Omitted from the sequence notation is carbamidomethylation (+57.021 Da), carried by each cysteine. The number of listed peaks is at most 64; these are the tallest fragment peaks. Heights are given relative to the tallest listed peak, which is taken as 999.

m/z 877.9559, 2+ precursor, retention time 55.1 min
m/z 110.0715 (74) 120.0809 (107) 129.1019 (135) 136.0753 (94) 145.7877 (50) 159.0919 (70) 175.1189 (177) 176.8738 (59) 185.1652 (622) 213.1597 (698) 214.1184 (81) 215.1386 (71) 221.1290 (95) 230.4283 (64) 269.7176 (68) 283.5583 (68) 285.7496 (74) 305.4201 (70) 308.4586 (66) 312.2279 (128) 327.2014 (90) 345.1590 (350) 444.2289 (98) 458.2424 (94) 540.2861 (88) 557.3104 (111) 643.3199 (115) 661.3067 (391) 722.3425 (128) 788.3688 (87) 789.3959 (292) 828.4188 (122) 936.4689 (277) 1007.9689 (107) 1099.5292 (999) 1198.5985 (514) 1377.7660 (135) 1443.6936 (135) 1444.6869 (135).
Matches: {"VLVNMVYFKGQWDR": "99%"}
Theoretical neutral mass: 1753.8974 Da
Mass error: -0.1 ppm
Backbone bonds with an ion: 9 of 13
Protein: Serpin B13 (SERPINB13, Q9UIV8)
Protein positions: 176-189
Protein's organism: Homo sapiens
Observed mass: 1753.897 Da
Residues whose order the peaks leave open: N4-M5, G10-D13
Fragment assignments:
y1 +R 175.1189
y5 661.3067
y6 +K 789.3959
y7 +F 936.4689
y8 +Y 1099.5292
y9 +V 1198.5985
y11 +NM 1443.6936
y11++ 722.3425
y13++ +LV 828.4188
b2 +VL 213.1597
b3 +V 312.2279
b5 +NM 557.3104
b5-NH3 540.2861
a2 185.1652
internal VN 214.1184
internal LVN 327.2014
internal VNM 345.1590
internal VNMV 444.2289
internal LVNM 458.2424
immonium F 120.0809
immonium Y 136.0753
immonium W 159.0919
y11 isotope 1444.6869

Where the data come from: Taxonomy: Homo sapiens. The technique used to fragment the peptides was HCD.